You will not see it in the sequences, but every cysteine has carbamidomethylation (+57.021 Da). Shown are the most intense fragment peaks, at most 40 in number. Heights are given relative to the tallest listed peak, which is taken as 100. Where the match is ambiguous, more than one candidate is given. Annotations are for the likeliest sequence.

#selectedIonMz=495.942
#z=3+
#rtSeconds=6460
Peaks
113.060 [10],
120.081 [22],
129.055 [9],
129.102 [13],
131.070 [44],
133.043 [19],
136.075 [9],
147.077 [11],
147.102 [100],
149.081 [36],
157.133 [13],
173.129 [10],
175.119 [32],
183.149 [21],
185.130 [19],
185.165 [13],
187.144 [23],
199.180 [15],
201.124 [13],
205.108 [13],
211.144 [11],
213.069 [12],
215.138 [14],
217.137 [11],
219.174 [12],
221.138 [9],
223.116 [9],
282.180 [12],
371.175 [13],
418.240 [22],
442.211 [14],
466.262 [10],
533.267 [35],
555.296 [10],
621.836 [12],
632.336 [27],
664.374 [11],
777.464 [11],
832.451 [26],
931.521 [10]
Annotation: {"y1 +R": 175.119, "y3 +KD": 418.240, "y4 +D": 533.267, "y5 +V": 632.336, "y7 +SL": 832.451, "y8 +V": 931.521, "y8^2": 466.262, "b3 +CPI": 371.175, "b4 +A": 442.211, "b5 +L": 555.296, "a1": 133.043, "int(PIA)": 282.180}
Proposed peptide: CPIALVSLVDKDR
Estimated probability: 99%
Lower-ranked matches: n/a
Elemental formula: C64H112N18O20S; Calculated monoisotopic mass: 1484.8021 Da; Explained intensity: 31%; Bonds covered: 8 of 12; Species: Chlamydomonas reinhardtii; Measured neutral mass: 1484.804 Da; Order not fixed by the main ion series: C1-I3, S7-L8, K11-D12

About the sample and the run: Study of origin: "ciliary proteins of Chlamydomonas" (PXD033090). The sample under study is from Chlamydomonas reinhardtii. Experimental condition: strain: 21gr (CC-1690, mt+); genotype: wild type; material: cilia. The protein sample was treated with trypsin for digestion. Acquisition details: instrument Q Exactive HF, fragmentation HCD.